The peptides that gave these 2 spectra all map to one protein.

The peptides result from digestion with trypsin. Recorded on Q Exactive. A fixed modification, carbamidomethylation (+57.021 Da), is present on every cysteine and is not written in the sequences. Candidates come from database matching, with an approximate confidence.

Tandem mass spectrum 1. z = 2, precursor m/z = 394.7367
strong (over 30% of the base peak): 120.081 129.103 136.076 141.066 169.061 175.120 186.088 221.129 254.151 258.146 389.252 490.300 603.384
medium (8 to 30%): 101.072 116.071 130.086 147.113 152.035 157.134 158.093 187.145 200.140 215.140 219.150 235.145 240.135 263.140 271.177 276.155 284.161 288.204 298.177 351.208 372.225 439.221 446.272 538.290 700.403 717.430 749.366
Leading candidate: ANLTTLR
Confidence: very high
Peak identities: 490.300 = y4+, 186.088 = b2+, 175.120 = y1+, 603.384 = y5+, 389.252 = y3+, 169.061 = b2-NH3+, 158.093 = a2+, 187.145 = internal LT-CO, 271.177 = a3+, 288.204 = y2+, 700.403 = y6-NH3+, 215.140 = internal LT, 372.225 = y3-NH3+, 717.430 = y6+

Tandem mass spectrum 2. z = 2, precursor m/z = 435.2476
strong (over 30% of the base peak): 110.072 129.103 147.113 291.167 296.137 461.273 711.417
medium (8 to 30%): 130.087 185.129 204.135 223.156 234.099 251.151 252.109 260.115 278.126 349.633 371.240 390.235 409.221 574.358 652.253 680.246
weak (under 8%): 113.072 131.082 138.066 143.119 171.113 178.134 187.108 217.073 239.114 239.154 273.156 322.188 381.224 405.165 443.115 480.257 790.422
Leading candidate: GTHIAVSGK
Confidence: very high
Peak identities: 110.072 = immonium H, 129.103 = y1-H2O+, 291.167 = y3+, 296.137 = b3+, 461.273 = y5+, 147.113 = y1+, 711.417 = y7+, 204.135 = y2+, 223.156 = internal HI-CO, 130.087 = y1-NH3+, 574.358 = y6+, 251.151 = internal HI, 390.235 = y4+, 278.126 = b3-H2O+, 185.129 = internal IA, 409.221 = b4+, 273.156 = y3-H2O+, 480.257 = b5+, 131.082 = a2+, 322.188 = internal HIA, 239.114 = internal TH, 187.108 = y2-NH3+, 143.119 = internal AV-CO, 171.113 = internal AV, 381.224 = a4+

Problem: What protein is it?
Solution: AMP-dependent synthetase/ligase domain-containing protein (HMPREF9195_02196, A0AA87NNZ4, Treponema medium).

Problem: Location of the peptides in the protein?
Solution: GTHIAVSGK (78-86), ANLTTLR (333-339).

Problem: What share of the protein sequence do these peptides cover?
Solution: Together they cover 16 out of 580 residues (3%).